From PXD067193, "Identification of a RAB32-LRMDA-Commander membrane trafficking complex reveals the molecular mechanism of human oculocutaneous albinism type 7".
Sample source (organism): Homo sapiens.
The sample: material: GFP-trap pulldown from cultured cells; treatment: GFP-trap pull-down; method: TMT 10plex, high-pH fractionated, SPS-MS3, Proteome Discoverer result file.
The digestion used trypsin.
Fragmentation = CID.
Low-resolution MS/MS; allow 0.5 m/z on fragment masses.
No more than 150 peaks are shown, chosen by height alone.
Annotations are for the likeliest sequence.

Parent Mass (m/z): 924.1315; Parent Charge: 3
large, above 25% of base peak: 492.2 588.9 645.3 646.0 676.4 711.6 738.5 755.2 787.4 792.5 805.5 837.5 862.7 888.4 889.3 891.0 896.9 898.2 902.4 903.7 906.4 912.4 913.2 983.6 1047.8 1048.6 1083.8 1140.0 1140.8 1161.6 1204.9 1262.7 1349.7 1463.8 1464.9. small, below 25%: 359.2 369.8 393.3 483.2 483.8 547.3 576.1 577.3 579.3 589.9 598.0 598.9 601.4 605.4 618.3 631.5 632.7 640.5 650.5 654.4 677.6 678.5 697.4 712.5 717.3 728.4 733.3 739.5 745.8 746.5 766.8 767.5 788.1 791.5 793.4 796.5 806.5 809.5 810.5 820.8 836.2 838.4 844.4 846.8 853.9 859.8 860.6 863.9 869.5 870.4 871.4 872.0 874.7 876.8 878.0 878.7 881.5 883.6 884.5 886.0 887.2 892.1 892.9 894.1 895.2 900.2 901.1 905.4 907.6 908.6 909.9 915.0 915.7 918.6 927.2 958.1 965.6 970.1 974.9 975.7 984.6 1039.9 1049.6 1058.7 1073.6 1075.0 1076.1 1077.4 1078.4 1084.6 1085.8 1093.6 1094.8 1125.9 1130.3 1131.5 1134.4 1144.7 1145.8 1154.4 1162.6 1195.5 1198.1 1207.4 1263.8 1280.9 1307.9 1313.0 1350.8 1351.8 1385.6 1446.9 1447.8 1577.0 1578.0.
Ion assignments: 359.2 b1; 369.8 b4++; 492.2 y4; 547.3 b7++; 598.0 b8++; 601.4 b3; 605.4 y5; 654.4 b9++; 676.4 y6; 677.6 y6 isotope; 711.6 b10++; 738.5 b4; 739.5 b4 isotope; 755.2 b11++; 805.5 y7 or b12++; 837.5 b5; 838.4 b5 isotope; 862.7 b13++; 903.7 y16++; 918.6 y8; 927.2 b14++; 965.6 b6; 983.6 b15++; 1047.8 y9 or b16++; 1083.8 b17++; 1085.8 y19++; 1093.6 b7; 1140.0 b18++; 1161.6 y10; 1162.6 y10 isotope; 1204.9 b19++; 1262.7 y11; 1263.8 y11 isotope; 1349.7 y12; 1350.8 y12 isotope; 1463.8 y13; 1464.9 y13 isotope
First choice: (+229.16)-ENQHVQQTLNSTNEIEALETSR, probability 99%
Theoretical neutral mass: 2769.3732 Da; Bonds covered: 18 of 21; Residues whose order the peaks leave open: N2-Q3, T20-R22